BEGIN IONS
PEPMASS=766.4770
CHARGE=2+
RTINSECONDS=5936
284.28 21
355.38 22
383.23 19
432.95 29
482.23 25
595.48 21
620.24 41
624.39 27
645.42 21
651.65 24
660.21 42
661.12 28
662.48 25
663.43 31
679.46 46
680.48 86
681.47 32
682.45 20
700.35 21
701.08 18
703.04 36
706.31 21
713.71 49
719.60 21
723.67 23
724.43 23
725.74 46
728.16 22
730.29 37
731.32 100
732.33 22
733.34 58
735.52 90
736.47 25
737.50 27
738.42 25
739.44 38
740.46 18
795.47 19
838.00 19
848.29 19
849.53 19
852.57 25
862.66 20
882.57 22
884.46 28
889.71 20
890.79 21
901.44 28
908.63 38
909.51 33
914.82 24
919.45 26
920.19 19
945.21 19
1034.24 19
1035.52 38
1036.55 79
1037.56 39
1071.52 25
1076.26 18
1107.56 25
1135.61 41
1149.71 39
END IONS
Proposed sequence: VLGLLGALDPYK[Label:2H(4)]HK[Label:2H(4)] - likely
Measured neutral mass: 1530.939 Da
Peak annotations:
a4: 355.38
b4: 383.23
b7: 624.39
y5-H2O: 662.48
y5: 680.48
y5 M+1: 681.47
b8-H2O: 719.60
b8: 737.50
y6: 795.47
b9: 852.57
y7: 908.63
y9: 1036.55
y9 M+1: 1037.56
y10: 1149.71

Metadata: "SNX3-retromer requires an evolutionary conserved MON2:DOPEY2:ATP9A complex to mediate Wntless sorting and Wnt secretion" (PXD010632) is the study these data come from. Sample species: Homo sapiens. Conditions of this sample: strain: RPE-1; material: cell lysate; extract: GFP nanotrap immunoprecipitation; silac channels: GFP (light), GFP-SNX3 (medium), GFP-SNX12 (heavy). Digestion: trypsin. Precursors were fragmented using CID; instrument: LTQ Orbitrap Velos. Fragment masses are of low resolution, good to about 0.5 m/z.